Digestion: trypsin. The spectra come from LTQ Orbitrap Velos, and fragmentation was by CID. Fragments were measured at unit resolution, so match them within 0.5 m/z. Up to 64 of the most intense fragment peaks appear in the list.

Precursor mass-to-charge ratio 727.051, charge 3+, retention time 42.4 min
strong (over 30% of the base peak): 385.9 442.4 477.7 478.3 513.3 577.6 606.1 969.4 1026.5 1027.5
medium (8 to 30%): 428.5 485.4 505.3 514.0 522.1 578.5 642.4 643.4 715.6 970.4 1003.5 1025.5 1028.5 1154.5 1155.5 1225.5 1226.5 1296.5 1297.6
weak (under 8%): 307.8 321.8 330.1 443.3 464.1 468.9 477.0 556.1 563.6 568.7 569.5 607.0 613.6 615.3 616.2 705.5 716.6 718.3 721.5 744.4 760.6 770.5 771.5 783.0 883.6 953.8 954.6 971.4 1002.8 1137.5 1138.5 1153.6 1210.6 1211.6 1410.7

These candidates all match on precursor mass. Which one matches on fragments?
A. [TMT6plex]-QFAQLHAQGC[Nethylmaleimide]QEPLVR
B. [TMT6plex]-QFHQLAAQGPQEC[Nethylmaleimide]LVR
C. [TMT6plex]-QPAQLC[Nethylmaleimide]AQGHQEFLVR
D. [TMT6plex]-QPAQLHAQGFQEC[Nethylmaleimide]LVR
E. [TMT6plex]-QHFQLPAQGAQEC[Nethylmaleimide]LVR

Selected: B, [TMT6plex]-QFHQLAAQGPQEC[Nethylmaleimide]LVR. The counts of b and y ions that match are 18 for A, 31 for B, 2 for C, 7 for D and 15 for E.

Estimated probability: 99%
Assignments: 321.8 b3++, 330.1 a1, 385.9 b4++, 442.4 b5++, 477.7 b6++, 485.4 y7++, 505.3 b2 or y8-NH3++, 513.3 b7++, 514.0 y8++, 577.6 b8++ or y9++, 606.1 b9++, 615.3 y4, 642.4 b3, 643.4 b3 13C, 705.5 y12++, 718.3 b11++, 744.4 y5, 770.5 b4, 771.5 b4 13C, 783.0 b12++, 883.6 b5, 969.4 y7, 970.4 y7 13C, 1003.5 b15++, 1025.5 b7, 1026.5 y8, 1027.5 y8 13C, 1153.6 b8, 1154.5 y9, 1155.5 y9 13C, 1210.6 b9, 1211.6 b9 13C, 1225.5 y10, 1296.5 y11, 1297.6 y11 13C